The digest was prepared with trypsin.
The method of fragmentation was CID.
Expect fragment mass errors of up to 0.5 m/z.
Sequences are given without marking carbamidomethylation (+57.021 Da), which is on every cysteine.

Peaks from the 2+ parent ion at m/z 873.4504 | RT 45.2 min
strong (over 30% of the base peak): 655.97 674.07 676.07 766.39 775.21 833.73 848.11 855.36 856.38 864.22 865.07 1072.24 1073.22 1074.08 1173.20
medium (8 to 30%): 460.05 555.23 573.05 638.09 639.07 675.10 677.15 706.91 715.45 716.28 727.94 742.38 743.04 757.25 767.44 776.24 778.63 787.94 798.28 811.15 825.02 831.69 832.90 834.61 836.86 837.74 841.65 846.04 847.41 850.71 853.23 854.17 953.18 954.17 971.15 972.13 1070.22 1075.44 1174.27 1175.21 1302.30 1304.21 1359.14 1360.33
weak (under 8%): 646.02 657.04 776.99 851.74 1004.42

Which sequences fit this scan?
1. TLTAGETPTVVDTEVGR (99%)

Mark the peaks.
y4 (460.05), b6 (573.05), a7 (646.02), b7-H2O (655.97), b7-H2O M+1 (657.04), b7 (674.07), b7 M+1 (675.10), y6 (676.07), y15++ (766.39), y7 (775.21), y7 M+1 (776.24), b9-H2O (854.17), prec-H2O++ (864.22), prec-NH3++ (865.07), b10-H2O (953.18), b10 (971.15), b10 M+1 (972.13), b11 (1070.22), y10 (1072.24), y10 M+1 (1073.22), y11 (1173.20), y11 M+1 (1174.27), y12 (1302.30)

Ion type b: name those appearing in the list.
b6, b7, b10 and b11.

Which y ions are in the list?
y4, y6, y7, y10, y11, y12 and y15.

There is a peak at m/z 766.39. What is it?
The ion y15++ accounts for m/z 766.39: the last 15 residues (TAGETPTVVDTEVGR), charge 2+.